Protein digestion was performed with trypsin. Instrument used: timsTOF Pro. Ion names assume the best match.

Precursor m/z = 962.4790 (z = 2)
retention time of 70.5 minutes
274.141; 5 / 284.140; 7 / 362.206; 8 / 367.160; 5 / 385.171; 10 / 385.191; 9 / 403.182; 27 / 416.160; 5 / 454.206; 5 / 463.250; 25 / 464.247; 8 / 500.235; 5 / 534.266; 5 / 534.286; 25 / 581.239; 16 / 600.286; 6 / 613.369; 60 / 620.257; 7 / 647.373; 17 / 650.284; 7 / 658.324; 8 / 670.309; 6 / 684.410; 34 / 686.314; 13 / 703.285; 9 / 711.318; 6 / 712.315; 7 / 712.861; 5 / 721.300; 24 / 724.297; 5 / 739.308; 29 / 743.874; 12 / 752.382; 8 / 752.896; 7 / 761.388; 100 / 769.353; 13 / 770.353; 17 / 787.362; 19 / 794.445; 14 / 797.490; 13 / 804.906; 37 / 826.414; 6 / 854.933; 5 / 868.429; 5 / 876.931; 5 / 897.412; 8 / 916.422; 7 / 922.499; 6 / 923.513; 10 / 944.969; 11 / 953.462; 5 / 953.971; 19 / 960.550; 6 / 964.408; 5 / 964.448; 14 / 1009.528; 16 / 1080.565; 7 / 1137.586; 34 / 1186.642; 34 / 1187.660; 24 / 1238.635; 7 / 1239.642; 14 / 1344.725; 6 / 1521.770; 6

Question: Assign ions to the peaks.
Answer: y3 362.206; y4 463.250; y5 534.286; y6 647.373; y7 794.445; y8 922.499; y9 1009.528; y10 1080.565; y11 1137.586; y12 1238.635; y13++ 712.861; y14 1521.770; y14++ 761.388; y15++ 804.906; b4 403.182; b5 500.235; b6 686.314; b7 787.362; y14-H2O++ 752.382; b4-H2O 385.171; b7-H2O 769.353; b9-H2O 897.412; p-H2O++ 953.462; p-NH3++ 953.971; int PW 284.140

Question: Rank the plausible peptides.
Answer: {"ESVSPWTGASQFLATTNK": "almost certain"}
Probably mixed in: TATFC[Carbamidomethyl]GTPEYLAPEVLR, charge 2, m/z 962.98; its peaks: b3 274.141; b5 581.239; y5 613.369; b7 739.308; y7 797.490; y8 960.550; y10 1186.642